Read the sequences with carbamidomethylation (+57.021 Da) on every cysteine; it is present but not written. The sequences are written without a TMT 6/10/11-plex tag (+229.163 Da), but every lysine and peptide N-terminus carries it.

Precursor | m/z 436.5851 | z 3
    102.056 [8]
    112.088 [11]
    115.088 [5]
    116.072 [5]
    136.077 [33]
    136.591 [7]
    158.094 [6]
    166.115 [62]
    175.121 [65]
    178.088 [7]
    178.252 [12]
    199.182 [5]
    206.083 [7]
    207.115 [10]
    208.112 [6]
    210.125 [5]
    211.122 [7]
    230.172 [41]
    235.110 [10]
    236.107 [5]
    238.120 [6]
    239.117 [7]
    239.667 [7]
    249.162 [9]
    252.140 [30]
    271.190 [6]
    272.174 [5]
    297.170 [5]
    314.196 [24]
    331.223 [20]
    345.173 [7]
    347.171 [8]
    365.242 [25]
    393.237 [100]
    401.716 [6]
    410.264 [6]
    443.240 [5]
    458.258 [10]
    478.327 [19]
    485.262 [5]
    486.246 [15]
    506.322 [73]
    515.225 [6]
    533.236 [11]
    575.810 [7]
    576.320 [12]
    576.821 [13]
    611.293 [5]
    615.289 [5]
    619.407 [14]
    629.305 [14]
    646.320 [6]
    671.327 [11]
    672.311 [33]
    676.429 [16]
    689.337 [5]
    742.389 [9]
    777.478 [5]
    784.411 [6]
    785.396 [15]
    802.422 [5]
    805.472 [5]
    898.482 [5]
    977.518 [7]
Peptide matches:
#1 YILGEGDRR - 0.99
Modifications: only the fixed ones
Elemental formula: C54[13C]4H95N16[15N]O17
Monoisotopic mass: 1306.7196 Da
Precursor error: +10.6 ppm
Share of listed intensity explained: 75%
Bond coverage: 7 of 8
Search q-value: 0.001
Protein match: Flagellar biosynthesis protein FlhF (Dhaf_4133, B8FTQ0)
Protein positions: 403-411
Protein's organism: Desulfitobacterium hafniense
Residues the ladder does not order: G6-D7
Matched peaks: y1 at 175.12, y2 at 331.22, y2^2+ at 166.12, y4^2+ at 252.14, y6 at 689.34, y6^2+ at 345.17, y7 at 802.42, y7^2+ at 401.72, y8^2+ at 458.26, b1 at 393.24, b2 at 506.32, b3 at 619.41, b4 at 676.43, b5 at 805.47, b7 at 977.52, y1-17 at 158.09, y2-17 at 314.20, y4-18 at 485.26, y4-17 at 486.25, y5-17 at 615.29, y6-18 at 671.33, y6-17 at 672.31, y7-18 at 784.41, y7-17 at 785.40, y8-17 at 898.48, a1 at 365.24, a2 at 478.33, a5 at 777.48, imm(E) at 102.06, imm(R-17) at 112.09, imm(Y) at 136.08, whole tag at 230.17

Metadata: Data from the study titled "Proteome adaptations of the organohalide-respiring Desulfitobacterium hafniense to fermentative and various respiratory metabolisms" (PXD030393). The sample derives from Desulfitobacterium hafniense DCB-2. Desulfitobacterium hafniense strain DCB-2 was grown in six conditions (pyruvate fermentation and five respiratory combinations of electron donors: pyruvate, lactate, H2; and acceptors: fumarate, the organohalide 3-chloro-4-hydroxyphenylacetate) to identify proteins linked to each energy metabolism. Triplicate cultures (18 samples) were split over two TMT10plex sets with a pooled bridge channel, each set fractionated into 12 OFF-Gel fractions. Recorded for this sample: strain: DCB-2; material: cells; extract: OFF-Gel peptide fraction; fraction: 08. Proteolysis was carried out with trypsin. Measured on Orbitrap Fusion Lumos (HCD).